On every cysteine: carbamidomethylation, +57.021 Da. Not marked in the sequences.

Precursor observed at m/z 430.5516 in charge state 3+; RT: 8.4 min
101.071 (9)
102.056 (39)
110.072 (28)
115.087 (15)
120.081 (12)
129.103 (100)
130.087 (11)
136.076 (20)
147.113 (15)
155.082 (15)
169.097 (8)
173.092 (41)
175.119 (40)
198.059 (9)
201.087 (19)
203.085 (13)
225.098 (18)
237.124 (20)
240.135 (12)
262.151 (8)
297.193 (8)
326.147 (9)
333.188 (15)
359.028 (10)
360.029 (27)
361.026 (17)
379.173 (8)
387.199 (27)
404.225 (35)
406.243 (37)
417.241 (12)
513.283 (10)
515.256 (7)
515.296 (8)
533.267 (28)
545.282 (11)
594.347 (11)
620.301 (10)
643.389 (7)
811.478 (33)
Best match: AEMM(+15.99)PAKKPDR (confidence 60%); alternatively AEM(+15.99)MPAKKPDR (confidence 40%)
Localization is not certain.
Protein: Microtubule-associated protein futsch-like (LOC116298974, A0A6P8ICI1)
Residues: 191-201
Explained peaks, assuming the first: {"173.092": "a2", "175.119": "y1", "102.056": "imm(E)", "406.243": "y7 2+", "811.478": "y7", "387.199": "y3", "201.087": "b2", "545.282": "y9 2+", "513.283": "y9-CH4SO 2+", "515.296": "y4", "297.193": "internal PAK", "379.173": "b7-H2O 2+", "643.389": "y5"}

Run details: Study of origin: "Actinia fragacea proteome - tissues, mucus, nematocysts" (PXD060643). The sample was taken from Actinia fragacea. Sample details: extract: SDT buffer protein extract, trypsin digest. Digestion was done with trypsin. Instrument: Q Exactive HF; fragmentation: HCD.